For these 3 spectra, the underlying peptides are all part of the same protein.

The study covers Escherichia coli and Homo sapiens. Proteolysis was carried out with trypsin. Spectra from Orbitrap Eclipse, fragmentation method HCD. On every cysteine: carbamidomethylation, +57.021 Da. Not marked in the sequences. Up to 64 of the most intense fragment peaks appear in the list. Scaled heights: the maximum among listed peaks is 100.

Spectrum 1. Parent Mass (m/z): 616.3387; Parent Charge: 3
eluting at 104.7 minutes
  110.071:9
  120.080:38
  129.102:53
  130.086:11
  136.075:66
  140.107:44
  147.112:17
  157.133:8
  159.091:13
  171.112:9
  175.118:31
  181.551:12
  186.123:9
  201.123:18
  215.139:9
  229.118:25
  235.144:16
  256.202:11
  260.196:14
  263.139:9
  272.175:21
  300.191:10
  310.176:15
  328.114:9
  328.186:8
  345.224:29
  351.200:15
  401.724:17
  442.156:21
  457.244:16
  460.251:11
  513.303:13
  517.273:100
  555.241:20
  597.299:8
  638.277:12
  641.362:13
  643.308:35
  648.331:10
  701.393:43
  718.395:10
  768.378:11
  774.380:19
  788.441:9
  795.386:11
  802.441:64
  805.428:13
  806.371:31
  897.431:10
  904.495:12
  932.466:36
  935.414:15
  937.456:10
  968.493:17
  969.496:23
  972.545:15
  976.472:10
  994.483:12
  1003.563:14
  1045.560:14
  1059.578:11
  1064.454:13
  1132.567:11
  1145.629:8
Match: GKLDVQFSGLTK[+56.0262]GDAVR (confidence 0.90)
Assignments: F immonium (120.080) | y1 (175.118) | b2 (186.123) | LDV internal (328.186) | y3 (345.224) | y6²⁺ (351.200) | y7²⁺ (401.724) | y4 (460.251) | b5 (513.303) | y5 (517.273) | b6 (641.362) | y6 (701.393) | y7 (802.441) | y9 (972.545) | b10 (1045.560) | y10 (1059.578)

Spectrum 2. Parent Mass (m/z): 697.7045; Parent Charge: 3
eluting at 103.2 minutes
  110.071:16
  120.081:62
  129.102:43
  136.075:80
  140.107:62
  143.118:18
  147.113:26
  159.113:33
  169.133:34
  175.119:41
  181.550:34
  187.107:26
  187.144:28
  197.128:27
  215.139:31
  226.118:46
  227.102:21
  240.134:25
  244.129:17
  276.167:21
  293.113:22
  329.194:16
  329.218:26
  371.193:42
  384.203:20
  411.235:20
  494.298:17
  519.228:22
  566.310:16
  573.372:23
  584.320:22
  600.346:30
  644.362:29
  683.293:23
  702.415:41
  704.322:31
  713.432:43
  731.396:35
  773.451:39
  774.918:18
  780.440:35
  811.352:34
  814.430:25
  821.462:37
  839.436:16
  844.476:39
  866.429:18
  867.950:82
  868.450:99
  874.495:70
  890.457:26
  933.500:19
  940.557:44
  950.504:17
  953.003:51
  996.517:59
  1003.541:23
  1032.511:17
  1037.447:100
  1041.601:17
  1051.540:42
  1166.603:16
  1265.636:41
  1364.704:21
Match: VSGLGEK[+56.0262]VDVGKDQEFTVK (confidence 0.90)
Assignments: F immonium (120.081) | y1-H2O (129.102) | y1 (147.113) | a2 (159.113) | b2 (187.107) | b3-H2O (226.118) | b3 (244.129) | y3-H2O (329.218) | GEK[+56.0262] internal (371.193) | y4 (494.298) | y13²⁺ (774.918) | y14²⁺ (839.436) | y7 (866.429) | y15²⁺ (867.950) | y15²⁺ isotope (868.450) | y17²⁺ (953.003) | y18²⁺ (996.517) | y9 (1051.540) | y11 (1265.636) | y12 (1364.704)

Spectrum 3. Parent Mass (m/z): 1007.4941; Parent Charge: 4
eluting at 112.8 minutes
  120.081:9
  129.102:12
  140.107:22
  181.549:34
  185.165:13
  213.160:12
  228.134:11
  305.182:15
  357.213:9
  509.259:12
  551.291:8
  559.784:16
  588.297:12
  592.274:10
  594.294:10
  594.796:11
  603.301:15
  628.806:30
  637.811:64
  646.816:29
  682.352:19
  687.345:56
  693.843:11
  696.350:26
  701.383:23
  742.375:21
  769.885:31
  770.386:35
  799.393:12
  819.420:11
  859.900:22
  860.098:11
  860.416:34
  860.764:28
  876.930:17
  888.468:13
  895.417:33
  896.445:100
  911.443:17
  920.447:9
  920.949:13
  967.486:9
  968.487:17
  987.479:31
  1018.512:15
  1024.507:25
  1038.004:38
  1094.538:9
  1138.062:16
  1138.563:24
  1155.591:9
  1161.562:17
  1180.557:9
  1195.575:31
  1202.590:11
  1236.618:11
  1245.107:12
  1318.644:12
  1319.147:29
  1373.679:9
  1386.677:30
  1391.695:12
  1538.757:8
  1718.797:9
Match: LVSNHSLHETSSVFVDSLTK[+56.0262]ATCAPQHGAPGPGPADASK (confidence 0.90)
Assignments: F immonium (120.081) | y1-H2O (129.102) | a2 (185.165) | b2 (213.160) | y3 (305.182) | TK[+56.0262]A internal (357.213) | b9²⁺ (509.259) | b5 (551.291) | b10²⁺ (559.784) | y6 (588.297) | b11-H2O²⁺ (594.294) | b11-H2O²⁺ isotope (594.796) | b11²⁺ (603.301) | b12-H2O²⁺ (637.811) | b12²⁺ (646.816) | b13-H2O²⁺ (687.345) | y15²⁺ (693.843) | b13²⁺ (696.350) | y8 (742.375) | b14²⁺ (769.885) | b14²⁺ isotope (770.386) | y9 (799.393) | b15²⁺ (819.420) | y18²⁺ (859.900) | b16²⁺ (876.930) | b8 (888.468) | y19²⁺ (895.417) | y10 (896.445) | b17-H2O²⁺ (911.443) | b17²⁺ (920.447) | b17²⁺ isotope (920.949) | y11 (967.486) | b18-NH3²⁺ (968.487) | y20²⁺ (987.479) | b19-H2O²⁺ (1018.512) | y12 (1024.507) | y21²⁺ (1038.004) | y22²⁺ (1094.538) | y23²⁺ (1138.062) | y23²⁺ isotope (1138.563) | y13 (1161.562) | y24²⁺ (1195.575) | y25²⁺ (1245.107) | y26²⁺ (1318.644) | y26²⁺ isotope (1319.147) | b13-H2O (1373.679) | y15 (1386.677) | b13 (1391.695) | b14 (1538.757) | y18 (1718.797)

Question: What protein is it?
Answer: Filamin-A (FLNA, P21333, Homo sapiens).